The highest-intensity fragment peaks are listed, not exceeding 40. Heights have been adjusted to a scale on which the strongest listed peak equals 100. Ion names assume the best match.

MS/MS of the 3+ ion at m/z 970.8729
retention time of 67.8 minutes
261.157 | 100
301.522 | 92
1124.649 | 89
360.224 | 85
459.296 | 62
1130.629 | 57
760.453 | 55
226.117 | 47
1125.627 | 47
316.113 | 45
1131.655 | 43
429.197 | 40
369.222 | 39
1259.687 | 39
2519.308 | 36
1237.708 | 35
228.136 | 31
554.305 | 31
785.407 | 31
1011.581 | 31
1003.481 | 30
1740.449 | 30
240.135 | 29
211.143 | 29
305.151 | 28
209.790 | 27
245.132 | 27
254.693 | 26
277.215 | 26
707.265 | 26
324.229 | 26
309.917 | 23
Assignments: y2 at 261.157, y3 at 360.224, y4 at 459.296, y7 at 760.453, y11 at 1130.629, y12 at 1259.687, b7 at 785.407, b9 at 1011.581, b10 at 1124.649, b10-NH3^2 at 554.305, internal PL at 211.143, internal AED at 316.113, internal PLL at 324.229, internal IAED at 429.197
Peptide call: (+57.02)-VMQSGKPLLIIAEDVEGEALSTLVVNK
Confidence in the match: long shot, 20%
Next best: VMQSGK(+57.02)PLLIIAEDVEGEALSTLVVNK, long shot, 10%
The peaks do not settle the modification site.
Observed mass: 2909.597 Da

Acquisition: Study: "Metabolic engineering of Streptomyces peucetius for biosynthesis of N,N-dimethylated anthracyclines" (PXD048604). Organism of origin: Streptomyces peucetius subsp. caesius. Digested with trypsin. The peptide ions were fragmented by HCD; the mass spectrometer was Q Exactive HF.